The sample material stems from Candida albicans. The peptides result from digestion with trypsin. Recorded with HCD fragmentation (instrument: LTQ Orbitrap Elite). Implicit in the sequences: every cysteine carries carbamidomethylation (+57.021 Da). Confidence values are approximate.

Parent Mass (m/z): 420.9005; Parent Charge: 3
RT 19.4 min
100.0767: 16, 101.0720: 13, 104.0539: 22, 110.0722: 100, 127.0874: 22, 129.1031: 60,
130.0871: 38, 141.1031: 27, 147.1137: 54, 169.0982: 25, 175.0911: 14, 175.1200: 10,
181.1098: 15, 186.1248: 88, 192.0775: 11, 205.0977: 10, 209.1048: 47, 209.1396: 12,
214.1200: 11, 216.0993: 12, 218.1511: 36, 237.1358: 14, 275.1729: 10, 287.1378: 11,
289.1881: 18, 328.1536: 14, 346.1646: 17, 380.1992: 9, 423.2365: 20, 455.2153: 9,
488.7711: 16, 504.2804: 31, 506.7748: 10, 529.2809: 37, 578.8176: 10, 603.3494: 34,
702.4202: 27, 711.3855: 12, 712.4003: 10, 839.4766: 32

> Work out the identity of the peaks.
m/z 147.1137: y1
m/z 218.1511: y2
m/z 289.1881: y3
m/z 504.2804: y5
m/z 603.3494: y6
m/z 702.4202: y7
m/z 839.4766: y8
m/z 488.7711: y9++
m/z 214.1200: b2
m/z 129.1031: y1-H2O
m/z 130.0871: y1-NH3
m/z 186.1248: a2
m/z 181.1098: int AH-CO
m/z 209.1048: int AH
m/z 209.1396: int HV-CO
m/z 216.0993: int SQ
m/z 237.1358: int HV
m/z 287.1378: int SQA
m/z 346.1646: int AHH
m/z 423.2365: int HVVS
m/z 101.0720: imm(Q)
m/z 110.0722: imm(H)

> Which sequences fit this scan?
NVAHHVVSQAAK, confident

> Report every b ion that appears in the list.
b2.

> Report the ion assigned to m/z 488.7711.
m/z 488.7711 is due to y9++, that is, the last 9 residues (HHVVSQAAK), charge 2+.

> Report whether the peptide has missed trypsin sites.
The peptide contains none.

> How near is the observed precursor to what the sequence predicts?
The error is +4.9 ppm relative to the theoretical m/z of 420.8984.